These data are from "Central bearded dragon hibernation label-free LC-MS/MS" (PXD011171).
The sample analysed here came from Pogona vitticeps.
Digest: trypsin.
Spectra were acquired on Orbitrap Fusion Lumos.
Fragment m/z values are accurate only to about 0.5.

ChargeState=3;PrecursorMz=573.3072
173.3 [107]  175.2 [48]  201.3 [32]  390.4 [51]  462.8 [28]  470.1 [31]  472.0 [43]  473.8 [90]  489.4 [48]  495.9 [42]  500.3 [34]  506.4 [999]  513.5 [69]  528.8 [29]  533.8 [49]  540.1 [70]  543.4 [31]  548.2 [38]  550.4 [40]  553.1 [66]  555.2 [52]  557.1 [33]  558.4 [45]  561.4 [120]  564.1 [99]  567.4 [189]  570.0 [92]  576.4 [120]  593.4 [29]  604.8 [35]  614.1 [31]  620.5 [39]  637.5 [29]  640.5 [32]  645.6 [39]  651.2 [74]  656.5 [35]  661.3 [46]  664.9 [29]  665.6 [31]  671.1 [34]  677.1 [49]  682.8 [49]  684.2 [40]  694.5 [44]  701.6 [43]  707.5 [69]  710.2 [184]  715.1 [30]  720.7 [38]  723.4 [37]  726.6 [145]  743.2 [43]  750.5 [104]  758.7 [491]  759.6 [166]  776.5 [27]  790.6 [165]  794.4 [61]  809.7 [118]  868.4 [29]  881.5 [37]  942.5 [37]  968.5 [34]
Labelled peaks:
mz,ion
506.4,b10++
567.4,p-H2O+++
576.4,y6+
173.3,a2+
750.5,b7+
707.5,y7+
794.4,y8+
390.4,y4+
175.2,y1+
489.4,y5+
881.5,y9+
968.5,y10+
201.3,b2+
664.9,b13++
462.8,b9++
776.5,y8-H2O+
Candidate: SLPRPAKSSSMSVTGGR [almost certain, 99%]
Theoretical neutral mass: 1716.8941 Da; Precursor mass error: +3.3 ppm; Share of listed intensity explained: 38%; Cleavages seen: 9 of 16; Taxon: Pogona vitticeps; Precursor neutral mass: 1716.900 Da